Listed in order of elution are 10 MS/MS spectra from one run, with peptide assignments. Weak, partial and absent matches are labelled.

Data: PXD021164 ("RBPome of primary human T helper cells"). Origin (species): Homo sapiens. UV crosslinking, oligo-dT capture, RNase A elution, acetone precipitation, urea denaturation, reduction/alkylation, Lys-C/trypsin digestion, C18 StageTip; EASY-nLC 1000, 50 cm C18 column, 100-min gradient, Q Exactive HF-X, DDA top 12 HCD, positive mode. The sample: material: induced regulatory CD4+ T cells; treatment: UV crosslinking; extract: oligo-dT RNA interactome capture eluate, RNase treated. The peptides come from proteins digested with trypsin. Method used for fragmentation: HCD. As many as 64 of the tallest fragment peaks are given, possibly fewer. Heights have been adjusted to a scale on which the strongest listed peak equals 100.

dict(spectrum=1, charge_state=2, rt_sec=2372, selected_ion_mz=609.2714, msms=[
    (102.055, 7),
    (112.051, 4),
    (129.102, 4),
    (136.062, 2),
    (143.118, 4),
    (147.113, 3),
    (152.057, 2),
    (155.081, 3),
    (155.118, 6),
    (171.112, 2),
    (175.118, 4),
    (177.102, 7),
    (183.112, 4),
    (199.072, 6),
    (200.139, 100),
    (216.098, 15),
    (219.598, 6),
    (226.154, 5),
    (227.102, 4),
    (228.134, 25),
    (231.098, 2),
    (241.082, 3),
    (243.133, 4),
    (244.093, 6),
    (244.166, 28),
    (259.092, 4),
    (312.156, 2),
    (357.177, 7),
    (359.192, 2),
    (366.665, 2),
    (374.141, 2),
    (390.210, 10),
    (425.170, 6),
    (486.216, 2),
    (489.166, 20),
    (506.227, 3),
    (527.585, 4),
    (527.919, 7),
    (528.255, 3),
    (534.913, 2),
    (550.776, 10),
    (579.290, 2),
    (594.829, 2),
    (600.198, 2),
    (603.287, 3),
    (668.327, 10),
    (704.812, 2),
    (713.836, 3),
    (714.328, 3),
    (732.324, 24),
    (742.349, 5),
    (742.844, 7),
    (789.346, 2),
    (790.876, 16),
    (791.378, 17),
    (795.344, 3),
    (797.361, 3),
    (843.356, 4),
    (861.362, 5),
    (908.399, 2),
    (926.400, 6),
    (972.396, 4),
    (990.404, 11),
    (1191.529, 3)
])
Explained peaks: y1 at 147.113, y2 at 244.166, y3 at 359.192, y4 at 506.227, y6 at 732.324, y6++ at 366.665, y7 at 861.362, y8 at 990.404, b2 at 228.134, b3 at 357.177, b4 at 486.216, y1-H2O at 129.102, y2-H2O at 226.154, y6-CH4SO at 668.327, y7-H2O at 843.356, y8-H2O at 972.396, a2 at 200.139, EP internal at 227.102, EE-CO internal at 231.098, EE-H2O internal at 241.082, LE internal at 243.133, EE internal at 259.092, PEM[Oxidation] internal at 374.141, PEM[Oxidation]D internal at 489.166, imm. E at 102.055
Match: [Carbamidomethyl]-GLEEPEM[Oxidation]DPK (medium)

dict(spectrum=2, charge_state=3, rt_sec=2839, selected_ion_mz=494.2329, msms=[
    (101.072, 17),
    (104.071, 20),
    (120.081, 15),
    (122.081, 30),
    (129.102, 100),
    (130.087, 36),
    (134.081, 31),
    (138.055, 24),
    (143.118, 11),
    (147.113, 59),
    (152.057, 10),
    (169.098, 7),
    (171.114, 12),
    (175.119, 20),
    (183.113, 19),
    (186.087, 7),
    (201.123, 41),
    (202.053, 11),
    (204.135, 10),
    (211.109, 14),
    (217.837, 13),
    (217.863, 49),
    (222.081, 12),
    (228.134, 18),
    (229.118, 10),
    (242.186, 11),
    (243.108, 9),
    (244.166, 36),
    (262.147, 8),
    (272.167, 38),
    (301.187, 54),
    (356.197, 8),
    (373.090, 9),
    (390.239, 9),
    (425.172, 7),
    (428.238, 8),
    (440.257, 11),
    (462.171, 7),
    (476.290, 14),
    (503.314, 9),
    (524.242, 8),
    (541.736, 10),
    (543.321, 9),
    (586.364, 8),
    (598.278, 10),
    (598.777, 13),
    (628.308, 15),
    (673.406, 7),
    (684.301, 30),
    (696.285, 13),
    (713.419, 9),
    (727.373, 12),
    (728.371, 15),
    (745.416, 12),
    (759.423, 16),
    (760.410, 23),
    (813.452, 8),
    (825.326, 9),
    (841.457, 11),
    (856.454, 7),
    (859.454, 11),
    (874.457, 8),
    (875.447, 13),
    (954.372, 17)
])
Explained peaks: y1 at 147.113, y3 at 425.172, y4 at 524.242, y6 at 696.285, y7 at 825.326, y8 at 954.372, y9++ at 541.736, y10++ at 598.278, y12++ at 684.301, b2 at 171.114, y1-H2O at 129.102, y1-NH3 at 130.087, a2 at 143.118, y10++ iso1 at 598.777
Match: LGDLKEEGDVM[Dioxidation]DK (fairly high)
Bonds covered: 10 of 12; Protein's organism: Homo sapiens

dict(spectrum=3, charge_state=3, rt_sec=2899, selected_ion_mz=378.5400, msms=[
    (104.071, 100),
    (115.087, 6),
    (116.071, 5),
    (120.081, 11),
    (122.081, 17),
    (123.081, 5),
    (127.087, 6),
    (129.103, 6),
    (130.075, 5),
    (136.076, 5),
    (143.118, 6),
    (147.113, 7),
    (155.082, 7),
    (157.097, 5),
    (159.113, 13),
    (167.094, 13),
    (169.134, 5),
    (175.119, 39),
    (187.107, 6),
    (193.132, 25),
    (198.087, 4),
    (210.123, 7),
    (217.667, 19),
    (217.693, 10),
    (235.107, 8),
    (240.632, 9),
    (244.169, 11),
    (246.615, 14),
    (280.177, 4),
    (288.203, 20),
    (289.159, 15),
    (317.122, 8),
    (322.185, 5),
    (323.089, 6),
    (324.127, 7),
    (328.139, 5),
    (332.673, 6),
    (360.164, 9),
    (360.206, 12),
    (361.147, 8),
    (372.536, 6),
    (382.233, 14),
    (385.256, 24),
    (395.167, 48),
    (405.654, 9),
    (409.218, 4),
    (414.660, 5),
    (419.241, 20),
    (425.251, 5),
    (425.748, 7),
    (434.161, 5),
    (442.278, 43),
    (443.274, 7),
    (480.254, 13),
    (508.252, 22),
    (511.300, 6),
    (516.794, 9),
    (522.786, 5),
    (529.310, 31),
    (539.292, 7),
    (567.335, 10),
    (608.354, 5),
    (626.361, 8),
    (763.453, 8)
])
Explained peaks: y1 at 175.119, y2 at 288.203, y3 at 385.256, y3++ at 193.132, y4 at 442.278, y5 at 529.310, y6 at 626.361, b3 at 395.167, b3++ at 198.087, b4 at 508.252, b9++ at 480.254, y4-NH3 at 425.251, y5-H2O at 511.300, y6-H2O at 608.354, parent-H2O+++ at 372.536
Match: [Carbamidomethyl]-AEHIPSGPLR (low); alternatively AEH[Carbamidomethyl]IPSGPLR (very low)

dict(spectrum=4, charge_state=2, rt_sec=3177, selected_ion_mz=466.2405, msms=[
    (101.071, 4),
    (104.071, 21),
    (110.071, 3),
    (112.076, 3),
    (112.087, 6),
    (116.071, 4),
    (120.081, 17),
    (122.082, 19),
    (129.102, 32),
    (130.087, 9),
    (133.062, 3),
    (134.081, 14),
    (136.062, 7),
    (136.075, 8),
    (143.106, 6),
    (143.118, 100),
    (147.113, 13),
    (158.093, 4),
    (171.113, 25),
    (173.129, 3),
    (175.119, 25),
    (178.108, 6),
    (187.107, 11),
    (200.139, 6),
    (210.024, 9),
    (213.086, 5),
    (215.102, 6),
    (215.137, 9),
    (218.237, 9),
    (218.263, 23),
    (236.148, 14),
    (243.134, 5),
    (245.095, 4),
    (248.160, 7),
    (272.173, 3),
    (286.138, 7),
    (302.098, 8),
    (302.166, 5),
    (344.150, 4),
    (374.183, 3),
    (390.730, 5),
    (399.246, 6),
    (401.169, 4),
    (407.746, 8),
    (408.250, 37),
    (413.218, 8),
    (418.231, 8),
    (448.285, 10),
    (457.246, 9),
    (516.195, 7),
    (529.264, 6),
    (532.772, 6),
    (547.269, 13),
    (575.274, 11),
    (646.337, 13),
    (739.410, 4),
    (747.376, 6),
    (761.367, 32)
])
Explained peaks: y1 at 147.113, y3 at 418.231, y4 at 547.269, y5 at 646.337, y6 at 761.367, b2 at 171.113, b3 at 286.138, y1-H2O at 129.102, y1-NH3 at 130.087, y4-H2O at 529.264, a2 at 143.118, VED[Carbamidomethyl] internal at 401.169, DVED[Carbamidomethyl] internal at 516.195
Match: GLDVED[Carbamidomethyl]VK (medium); alternatively GLDVE[Carbamidomethyl]DVK (very low)

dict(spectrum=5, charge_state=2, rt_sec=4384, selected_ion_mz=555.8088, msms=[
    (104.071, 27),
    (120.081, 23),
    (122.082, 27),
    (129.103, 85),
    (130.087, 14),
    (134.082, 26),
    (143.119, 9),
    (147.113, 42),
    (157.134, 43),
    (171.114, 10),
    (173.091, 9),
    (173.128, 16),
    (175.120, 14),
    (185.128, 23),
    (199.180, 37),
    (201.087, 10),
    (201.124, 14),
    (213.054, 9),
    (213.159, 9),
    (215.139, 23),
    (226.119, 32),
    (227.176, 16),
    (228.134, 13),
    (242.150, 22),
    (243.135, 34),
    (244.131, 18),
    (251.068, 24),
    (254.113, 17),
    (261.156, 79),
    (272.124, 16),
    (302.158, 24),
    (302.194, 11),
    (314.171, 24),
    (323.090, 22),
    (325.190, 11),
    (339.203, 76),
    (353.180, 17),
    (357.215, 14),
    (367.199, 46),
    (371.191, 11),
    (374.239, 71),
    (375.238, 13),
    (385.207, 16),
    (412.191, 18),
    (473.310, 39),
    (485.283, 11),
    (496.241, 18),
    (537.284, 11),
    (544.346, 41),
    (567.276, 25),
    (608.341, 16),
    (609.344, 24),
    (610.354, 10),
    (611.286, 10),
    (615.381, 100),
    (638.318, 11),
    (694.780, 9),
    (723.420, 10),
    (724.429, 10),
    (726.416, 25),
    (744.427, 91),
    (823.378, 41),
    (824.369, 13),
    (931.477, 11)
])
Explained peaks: y1 at 147.113, y2 at 261.156, y3 at 374.239, y4 at 473.310, y5 at 544.346, y6 at 615.381, y7 at 726.416, b2 at 201.087, b3 at 272.124, b4 at 385.207, b5 at 496.241, b6 at 567.276, b7 at 638.318, y1-H2O at 129.103, y1-NH3 at 130.087, y3-NH3 at 357.215, b3-H2O at 254.113, b4-H2O at 367.199, a2 at 173.091, a3 at 244.131, AAV internal at 242.150, E[Dehydrated]AAV internal at 353.180
Match: EAALE[Dehydrated]AAVLNK (fairly high)
Bonds covered: 9 of 10; Protein's organism: Homo sapiens

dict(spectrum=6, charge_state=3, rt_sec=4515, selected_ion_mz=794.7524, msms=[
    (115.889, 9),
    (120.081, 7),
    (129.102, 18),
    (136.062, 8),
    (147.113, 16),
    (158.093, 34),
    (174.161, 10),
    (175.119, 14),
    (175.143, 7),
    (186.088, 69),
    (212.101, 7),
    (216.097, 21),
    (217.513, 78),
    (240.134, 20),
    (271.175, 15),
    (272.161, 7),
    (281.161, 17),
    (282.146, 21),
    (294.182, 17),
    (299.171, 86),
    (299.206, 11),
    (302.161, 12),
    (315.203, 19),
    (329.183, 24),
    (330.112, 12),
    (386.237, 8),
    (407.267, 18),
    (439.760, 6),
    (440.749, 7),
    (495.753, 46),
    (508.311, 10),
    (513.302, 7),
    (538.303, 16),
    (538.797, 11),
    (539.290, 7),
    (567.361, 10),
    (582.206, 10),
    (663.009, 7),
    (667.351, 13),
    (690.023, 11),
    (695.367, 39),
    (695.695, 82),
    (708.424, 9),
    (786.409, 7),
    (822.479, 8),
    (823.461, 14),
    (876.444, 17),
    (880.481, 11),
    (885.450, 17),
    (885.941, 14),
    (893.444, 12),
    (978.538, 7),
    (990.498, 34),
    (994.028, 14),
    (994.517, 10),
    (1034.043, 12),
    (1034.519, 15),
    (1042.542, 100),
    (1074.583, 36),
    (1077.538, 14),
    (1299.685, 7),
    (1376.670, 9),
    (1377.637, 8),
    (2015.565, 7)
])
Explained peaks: y1 at 147.113, y3 at 315.203, y4 at 386.237, y6 at 667.351, y8 at 893.444, y9 at 990.498, y9++ at 495.753, y10 at 1077.538, y13 at 1376.670, y19++ at 994.028, y20++ at 1042.542, y20+++ at 695.367, b2 at 186.088, b3 at 299.171, b20++ at 1034.519, y1-H2O at 129.102, y20-NH3++ at 1034.043, b3-H2O at 281.161, b3-NH3 at 282.146, a2 at 158.093, a3 at 271.175, QS internal at 216.097, APA internal at 240.134, PPV internal at 294.182, LPPV internal at 407.267, PPVLT internal at 508.311, y20+++ iso1 at 695.695
Match: NALPPVLTTVNGQSPPEH[Carbamidomethyl]SAPAK (medium)

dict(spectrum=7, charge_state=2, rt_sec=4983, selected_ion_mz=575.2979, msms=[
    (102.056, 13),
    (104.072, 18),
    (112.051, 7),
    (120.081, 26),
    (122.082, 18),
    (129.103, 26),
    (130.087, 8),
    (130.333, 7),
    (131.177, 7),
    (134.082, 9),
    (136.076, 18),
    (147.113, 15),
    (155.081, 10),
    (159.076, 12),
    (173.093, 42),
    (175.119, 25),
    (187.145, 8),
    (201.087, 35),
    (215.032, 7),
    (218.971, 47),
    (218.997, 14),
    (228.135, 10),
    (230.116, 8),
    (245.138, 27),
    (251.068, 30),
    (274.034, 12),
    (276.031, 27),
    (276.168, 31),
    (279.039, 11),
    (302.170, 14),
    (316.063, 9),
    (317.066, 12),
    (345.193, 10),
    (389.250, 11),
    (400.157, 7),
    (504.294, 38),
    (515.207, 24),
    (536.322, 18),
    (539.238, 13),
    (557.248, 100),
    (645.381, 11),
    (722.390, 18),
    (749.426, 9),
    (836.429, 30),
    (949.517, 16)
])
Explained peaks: y1 at 175.119, y2 at 276.168, y3 at 389.250, y4 at 536.322, y5 at 722.390, y6 at 836.429, y7 at 949.517, b2 at 201.087, a2 at 173.093, imm. E at 102.056, imm. F at 120.081
Match: AELNE[Carbamidomethyl]FLTR (medium)

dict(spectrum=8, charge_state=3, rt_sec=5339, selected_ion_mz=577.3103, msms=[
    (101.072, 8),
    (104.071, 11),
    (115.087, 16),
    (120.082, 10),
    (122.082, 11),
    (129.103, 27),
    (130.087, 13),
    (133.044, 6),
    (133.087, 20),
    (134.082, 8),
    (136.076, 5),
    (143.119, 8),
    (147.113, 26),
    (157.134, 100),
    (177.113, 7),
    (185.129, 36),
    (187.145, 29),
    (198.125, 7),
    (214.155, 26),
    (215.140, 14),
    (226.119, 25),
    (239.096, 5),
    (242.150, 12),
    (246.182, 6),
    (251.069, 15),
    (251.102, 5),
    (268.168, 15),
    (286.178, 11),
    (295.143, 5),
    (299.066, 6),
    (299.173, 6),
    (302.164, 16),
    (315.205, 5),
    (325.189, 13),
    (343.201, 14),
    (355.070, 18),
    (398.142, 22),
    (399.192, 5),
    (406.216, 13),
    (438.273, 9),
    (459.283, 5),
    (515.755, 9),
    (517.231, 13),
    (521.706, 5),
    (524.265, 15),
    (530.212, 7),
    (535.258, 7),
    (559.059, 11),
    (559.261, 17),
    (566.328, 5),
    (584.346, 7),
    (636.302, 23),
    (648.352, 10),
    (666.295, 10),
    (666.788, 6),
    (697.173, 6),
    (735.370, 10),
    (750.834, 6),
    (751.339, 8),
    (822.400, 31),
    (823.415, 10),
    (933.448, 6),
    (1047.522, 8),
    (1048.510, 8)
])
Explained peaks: y1 at 147.113, y2 at 246.182, y3 at 406.216, y4 at 535.258, y5 at 636.302, y6 at 735.370, y7 at 822.400, y9 at 1047.522, y9++ at 524.265, b2 at 242.150, b3 at 343.201, b6 at 584.346, y1-H2O at 129.103, y1-NH3 at 130.087, y8-NH3 at 933.448, y9-NH3++ at 515.755, b3-H2O at 325.189, b4-H2O at 438.273, b6-H2O at 566.328, a1 at 101.072, a2 at 214.155, a3 at 315.205, TIA-H2O internal at 268.168, TIA internal at 286.178, imm. C(cam) at 133.044
Match: [Carbamidomethyl]-AITIAGVPQSVTEC[Carbamidomethyl]VK (medium)

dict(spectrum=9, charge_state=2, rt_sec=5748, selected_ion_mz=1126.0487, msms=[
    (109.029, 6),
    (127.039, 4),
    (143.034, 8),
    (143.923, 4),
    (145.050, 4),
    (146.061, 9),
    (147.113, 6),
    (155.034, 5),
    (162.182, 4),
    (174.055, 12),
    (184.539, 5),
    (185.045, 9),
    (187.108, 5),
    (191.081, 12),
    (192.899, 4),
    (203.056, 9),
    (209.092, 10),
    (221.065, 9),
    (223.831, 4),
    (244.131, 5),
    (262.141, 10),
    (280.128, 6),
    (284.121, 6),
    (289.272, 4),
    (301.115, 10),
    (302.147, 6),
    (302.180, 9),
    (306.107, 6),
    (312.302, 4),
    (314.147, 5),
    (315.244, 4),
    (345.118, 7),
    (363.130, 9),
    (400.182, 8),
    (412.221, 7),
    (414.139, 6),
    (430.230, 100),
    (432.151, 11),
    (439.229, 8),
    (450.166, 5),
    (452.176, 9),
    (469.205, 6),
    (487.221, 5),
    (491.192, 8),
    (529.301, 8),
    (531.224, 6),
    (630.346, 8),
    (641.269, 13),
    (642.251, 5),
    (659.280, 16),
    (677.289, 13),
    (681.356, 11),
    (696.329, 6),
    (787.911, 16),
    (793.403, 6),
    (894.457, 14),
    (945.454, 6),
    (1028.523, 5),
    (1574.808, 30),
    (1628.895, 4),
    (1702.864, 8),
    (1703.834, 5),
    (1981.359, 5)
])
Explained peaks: y1 at 147.113, y2 at 262.141, y4 at 430.230, y5 at 529.301, y6 at 630.346, y7 at 793.403, y8 at 894.457, y15 at 1574.808, y15++ at 787.911, y17 at 1702.864, b3 at 363.130, b4 at 450.166, b7 at 677.289, y2-H2O at 244.131, y4-H2O at 412.221, b3-H2O at 345.118, b4-H2O at 432.151, b5-H2O at 531.224, b7-H2O at 659.280, SV internal at 187.108, DW[Trp->Kynurenin] internal at 306.107, PGGVQ internal at 439.229
Match: GDW[Trp->Kynurenin]SVGAPGGVQEITYTVPADK (fairly high)
Bonds covered: 11 of 21; Protein's organism: Homo sapiens

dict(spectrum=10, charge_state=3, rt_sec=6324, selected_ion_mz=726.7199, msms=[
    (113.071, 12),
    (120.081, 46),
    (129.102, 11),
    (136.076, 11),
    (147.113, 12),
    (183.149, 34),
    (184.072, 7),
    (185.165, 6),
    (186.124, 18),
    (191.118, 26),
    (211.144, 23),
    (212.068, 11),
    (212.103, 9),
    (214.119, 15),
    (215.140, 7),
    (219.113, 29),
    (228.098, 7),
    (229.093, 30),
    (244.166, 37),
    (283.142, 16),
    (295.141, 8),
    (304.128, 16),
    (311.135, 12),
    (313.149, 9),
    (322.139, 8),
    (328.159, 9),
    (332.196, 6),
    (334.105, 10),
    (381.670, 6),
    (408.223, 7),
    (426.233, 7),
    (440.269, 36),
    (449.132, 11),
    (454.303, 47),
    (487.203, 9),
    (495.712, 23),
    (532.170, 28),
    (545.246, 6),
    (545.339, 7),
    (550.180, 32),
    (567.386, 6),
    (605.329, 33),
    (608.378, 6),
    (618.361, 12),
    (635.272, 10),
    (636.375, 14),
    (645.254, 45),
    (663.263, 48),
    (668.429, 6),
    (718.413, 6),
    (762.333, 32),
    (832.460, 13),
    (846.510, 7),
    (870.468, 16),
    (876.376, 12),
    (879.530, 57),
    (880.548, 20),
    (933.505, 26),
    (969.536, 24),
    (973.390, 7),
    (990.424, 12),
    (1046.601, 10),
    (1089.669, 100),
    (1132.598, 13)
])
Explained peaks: y1 at 147.113, y2 at 244.166, y4 at 454.303, y5 at 567.386, y6 at 668.429, y8 at 879.530, y8++ at 440.269, y10 at 1089.669, y10++ at 545.339, b2 at 334.105, b3 at 449.132, b4 at 550.180, b5 at 663.263, b6 at 762.333, b7 at 876.376, b8 at 990.424, y1-H2O at 129.102, b4-H2O at 532.170, b5-H2O at 645.254, b8-NH3 at 973.390, a5 at 635.272, PL-CO internal at 183.149, VN-CO internal at 186.124, PL internal at 211.144, PN internal at 212.103, VN internal at 214.119, TL internal at 215.140, NN internal at 229.093, PNT-H2O internal at 295.141, PNT internal at 313.149, VNN internal at 328.159, LPNT internal at 426.233, PLPNTL internal at 636.375
Match: M[Oxidation]E[Carbamidomethyl]DTLVNNVPLPNTLPLPK (low); alternatively [Carbamidomethyl]-M[Oxidation]EDTLVNNVPLPNTLPLPK (very low)